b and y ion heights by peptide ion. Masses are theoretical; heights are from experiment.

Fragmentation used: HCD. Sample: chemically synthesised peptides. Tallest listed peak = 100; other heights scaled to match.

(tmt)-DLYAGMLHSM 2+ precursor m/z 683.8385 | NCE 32
237.090 = 3 [y2]
345.197 = 5 [b1]
374.149 = 23 [y3]
458.281 = 6 [b2]
487.233 = 3 [y4]
565.797 = 22 [b8(2+)]
609.313 = 24 [b9(2+)]
621.345 = 9 [b3]
692.382 = 9 [b4]
749.403 = 42 [b5]
880.444 = 93 [b6]
993.528 = 100 [b7]
1022.480 = 1 [y9]

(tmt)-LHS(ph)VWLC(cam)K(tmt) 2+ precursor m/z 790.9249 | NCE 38
343.254 = 100 [b1]
376.276 = 68 [y1]
480.313 = 33 [b2]
536.306 = 53 [y2]
649.390 = 52 [y3]
835.470 = 46 [y4]
934.538 = 15 [y5]

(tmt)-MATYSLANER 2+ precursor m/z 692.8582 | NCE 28
175.119 = 100 [y1]
304.162 = 8 [y2]
361.211 = 67 [b1]
418.204 = 5 [y3]
432.248 = 36 [b2]
489.242 = 9 [y4]
533.295 = 24 [b3]
602.326 = 6 [y5]
689.358 = 17 [y6]
696.359 = 17 [b4]
783.391 = 21 [b5]
852.421 = 12 [y7]
896.475 = 12 [b6]
953.469 = 10 [y8]
967.512 = 11 [b7]
1024.506 = 22 [y9]
1081.555 = 3 [b8]
1210.598 = 8 [b9]

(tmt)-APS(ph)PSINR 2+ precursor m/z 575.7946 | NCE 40
175.119 = 37 [y1]
289.162 = 11 [y2]
301.207 = 98 [b1]
398.260 = 4 [b2]
402.246 = 7 [y3]
489.278 = 2 [y4]
565.258 = 2 [b3]
586.331 = 100 [y5]
850.382 = 1 [y7]

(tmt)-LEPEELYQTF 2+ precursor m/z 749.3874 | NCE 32
166.086 = 12 [y1]
267.134 = 14 [y2]
343.254 = 8 [b1]
395.193 = 2 [y3]
472.297 = 20 [b2]
698.392 = 14 [b4]
827.435 = 83 [b5]
940.519 = 100 [b6]
1103.582 = 43 [b7]
1231.641 = 18 [b8]

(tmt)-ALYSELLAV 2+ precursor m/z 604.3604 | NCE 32
118.086 = 7 [y1]
189.123 = 22 [y2]
301.207 = 2 [b1]
414.291 = 6 [b2]
577.355 = 12 [b3]
664.387 = 6 [b4]
793.429 = 100 [b5]
794.429 = 29 [y7]
906.513 = 99 [b6]
907.513 = 36 [y8]
1019.597 = 13 [b7]
1090.635 = 2 [b8]

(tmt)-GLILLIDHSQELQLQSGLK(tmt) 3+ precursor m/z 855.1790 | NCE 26
376.276 = 40 [y1]
546.381 = 40 [y3]
633.413 = 60 [y4]
660.398 = 20 [b10(2+)]
724.919 = 60 [b11(2+)]
761.472 = 60 [y5]
781.461 = 40 [b12(2+)]
845.490 = 100 [b13(2+)]
874.556 = 40 [y6]
902.033 = 60 [b14(2+)]
966.062 = 40 [b15(2+)]
1002.615 = 20 [y7]

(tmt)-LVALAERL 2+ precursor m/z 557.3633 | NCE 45
132.102 = 8 [y1]
288.203 = 26 [y2]
343.254 = 55 [b1]
442.323 = 50 [b2]
488.283 = 10 [y4]
491.816 = 4 [b7(2+)]
513.360 = 100 [b3]
601.367 = 6 [y5]
626.444 = 58 [b4]
672.404 = 13 [y6]
697.481 = 30 [b5]
771.472 = 27 [y7]
826.524 = 11 [b6]

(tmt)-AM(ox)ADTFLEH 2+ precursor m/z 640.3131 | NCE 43
156.077 = 100 [y1]
285.119 = 8 [y2]
301.207 = 16 [b1]
398.203 = 3 [y3]
448.243 = 8 [b2]
519.280 = 5 [b3]
545.272 = 1 [y4]
634.307 = 21 [b4]
735.354 = 20 [b5]
882.423 = 11 [b6]
995.507 = 1 [b7]

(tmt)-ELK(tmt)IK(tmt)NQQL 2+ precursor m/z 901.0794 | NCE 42
359.213 = 79 [b1]
471.823 = 3 [b4(2+)]
472.297 = 41 [b2]
650.452 = 21 [b5(2+)]
665.435 = 6 [y7(2+)]
707.473 = 34 [b6(2+)]
721.977 = 7 [y8(2+)]
771.503 = 22 [b7(2+)]
829.555 = 100 [b3]
835.532 = 11 [b8(2+)]
859.520 = 38 [y5]
942.639 = 36 [b4]
972.604 = 17 [y6]
1329.862 = 7 [y7]
1442.946 = 5 [y8]

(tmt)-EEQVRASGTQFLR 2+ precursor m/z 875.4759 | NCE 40
175.119 = 100 [y1]
288.203 = 10 [y2]
359.213 = 31 [b1]
435.271 = 6 [y3]
488.255 = 37 [b2]
563.330 = 5 [y4]
567.823 = 5 [y10(2+)]
594.315 = 6 [b9(2+)]
616.314 = 40 [b3]
631.852 = 18 [y11(2+)]
658.344 = 40 [b10(2+)]
664.378 = 5 [y5]
696.373 = 29 [y12(2+)]
715.382 = 23 [b4]
721.399 = 10 [y6]
731.878 = 20 [b11(2+)]
788.420 = 30 [b12(2+)]
808.431 = 14 [y7]
871.484 = 7 [b5]
879.468 = 36 [y8]
1187.622 = 6 [b9]
1315.680 = 11 [b10]
1462.749 = 9 [b11]

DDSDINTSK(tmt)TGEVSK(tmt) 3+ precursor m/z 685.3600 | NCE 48
231.061 = 100 [b2]
318.093 = 23 [b3]
376.276 = 37 [y1]
433.120 = 21 [b4]
463.308 = 59 [y2]
562.376 = 30 [y3]
603.877 = 5 [y7(2+)]
647.393 = 9 [y8(2+)]
691.419 = 5 [y4]
697.916 = 3 [y9(2+)]
748.440 = 14 [y5]
754.938 = 4 [y10(2+)]
849.488 = 10 [y6]

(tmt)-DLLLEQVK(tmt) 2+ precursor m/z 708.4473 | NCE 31
345.197 = 84 [b1]
376.276 = 81 [y1]
458.281 = 69 [b2]
475.344 = 37 [y2]
571.365 = 100 [b3]
603.403 = 57 [y3]
684.449 = 65 [b4]
732.445 = 73 [y4]
813.492 = 63 [b5]
845.529 = 77 [y5]
941.551 = 53 [b6]
958.613 = 42 [y6]
1040.619 = 35 [b7]
1071.698 = 38 [y7]

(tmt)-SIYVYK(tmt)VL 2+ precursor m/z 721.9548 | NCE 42
231.170 = 43 [y2]
317.202 = 82 [b1]
430.286 = 73 [b2]
588.428 = 23 [y3]
593.350 = 100 [b3]
606.873 = 27 [b6(2+)]
692.418 = 49 [b4]
751.492 = 25 [y4]
850.560 = 16 [y5]
855.481 = 25 [b5]
1013.623 = 11 [y6]
1126.707 = 7 [y7]